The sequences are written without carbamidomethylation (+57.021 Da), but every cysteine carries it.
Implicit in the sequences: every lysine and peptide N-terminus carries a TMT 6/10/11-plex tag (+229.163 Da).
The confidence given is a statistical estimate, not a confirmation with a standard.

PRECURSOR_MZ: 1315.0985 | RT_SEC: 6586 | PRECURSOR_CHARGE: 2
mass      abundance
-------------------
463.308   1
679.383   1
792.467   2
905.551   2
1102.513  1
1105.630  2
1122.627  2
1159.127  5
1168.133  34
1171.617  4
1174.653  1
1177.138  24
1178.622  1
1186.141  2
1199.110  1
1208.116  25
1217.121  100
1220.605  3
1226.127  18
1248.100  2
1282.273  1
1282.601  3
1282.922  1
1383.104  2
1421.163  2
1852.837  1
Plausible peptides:
- S(+79.97)FCS(+79.97)EKS(+79.97)AEILSESK [85%]
- something unlisted [15%]
Modified residues: phosphorylation on S1, phosphorylation on S4 and phosphorylation on S7
Chemical formula: C95[13C]12H179N21[15N]3O43P3S
Calculated monoisotopic mass: 2628.1805 Da
Explained intensity: 4%
Cleavages seen: 5 of 14
Protein's organism: Plasmodium falciparum
Measured neutral mass: 2628.182 Da
Ions assigned:
mz,ion
463.308,y2
679.383,y4
792.467,y5
905.551,y6
1105.630,y8
1174.653,y9-H3PO4
1852.837,b11-H3PO4

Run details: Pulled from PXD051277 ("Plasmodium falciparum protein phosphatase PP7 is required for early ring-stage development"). The specimen is from Plasmodium falciparum 3D7. Sample details: strain: 3D7 DiCre PP7-HA:loxP; material: schizonts (saponin-lysed parasite pellet); medium: RPMI 1640 with Albumax II in human erythrocytes; extract: SMOAC phosphopeptide enrichment, basic reversed-phase fractionation; tmt channels: vehicle (DMSO) vs rapamycin-induced PP7 disruption, 5 each; fraction: fraction 4. The protein sample was treated with trypsin for digestion. Fragmentation was carried out by CID, with Orbitrap Eclipse as the instrument.